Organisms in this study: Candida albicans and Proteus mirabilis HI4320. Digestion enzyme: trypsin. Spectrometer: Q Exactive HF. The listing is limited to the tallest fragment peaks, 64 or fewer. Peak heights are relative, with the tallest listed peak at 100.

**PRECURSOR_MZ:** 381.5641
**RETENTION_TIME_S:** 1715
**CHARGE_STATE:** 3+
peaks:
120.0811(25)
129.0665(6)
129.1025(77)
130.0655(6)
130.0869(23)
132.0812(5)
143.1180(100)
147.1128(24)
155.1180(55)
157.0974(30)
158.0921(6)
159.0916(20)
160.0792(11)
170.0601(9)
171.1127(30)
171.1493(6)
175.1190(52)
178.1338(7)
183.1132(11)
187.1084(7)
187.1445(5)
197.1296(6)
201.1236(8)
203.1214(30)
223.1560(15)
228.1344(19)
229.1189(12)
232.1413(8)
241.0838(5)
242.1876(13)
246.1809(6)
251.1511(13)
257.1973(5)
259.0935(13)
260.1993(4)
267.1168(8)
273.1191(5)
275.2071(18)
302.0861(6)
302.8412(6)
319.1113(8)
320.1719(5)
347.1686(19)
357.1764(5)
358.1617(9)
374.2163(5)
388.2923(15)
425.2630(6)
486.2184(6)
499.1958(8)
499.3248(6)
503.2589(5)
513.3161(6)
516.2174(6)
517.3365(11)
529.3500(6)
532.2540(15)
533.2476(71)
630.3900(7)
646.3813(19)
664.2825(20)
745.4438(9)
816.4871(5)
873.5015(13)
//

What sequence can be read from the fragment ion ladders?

Neutral mass 1141.670 Da (precursor m/z 381.5641, 3+).

For the y series, read from the C-terminus and start from water plus a proton (19.018):
y1 147.1128: +128.0950 = K
y2 275.2071: +128.0943 = K
y3 388.2923: +113.0852 = L/I
y4 517.3365: +129.0442 = E
y5 646.3813: +129.0448 = E
y6 745.4438: +99.0625 = V
y7 816.4871: +71.0433 = A
y8 873.5015: +57.0144 = G
From the final y ion to the whole peptide (MH+): 269.18 = possibly L/I + R

These steps get as far as <gap 269.18>GAVEELKK, leaving the gaps open. Mass does not tell L from I, so L stands for either.

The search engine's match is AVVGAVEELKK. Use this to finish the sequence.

269.18: AVV, 269.174 by calculation
The peptide's calculated mass is 1141.671 Da.

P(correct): 99%
Peak labels:
  129.1025 y1-H2O
  130.0869 y1-NH3
  143.1180 a2
  147.1128 y1
  171.1127 b2
  228.1344 VGA internal
  242.1876 a3
  257.1973 y2-H2O
  275.2071 y2
  357.1764 GAVE internal
  358.1617 VEE internal
  388.2923 y3
  499.3248 y4-H2O
  517.3365 y4
  646.3813 y5
  745.4438 y6
  816.4871 y7
  873.5015 y8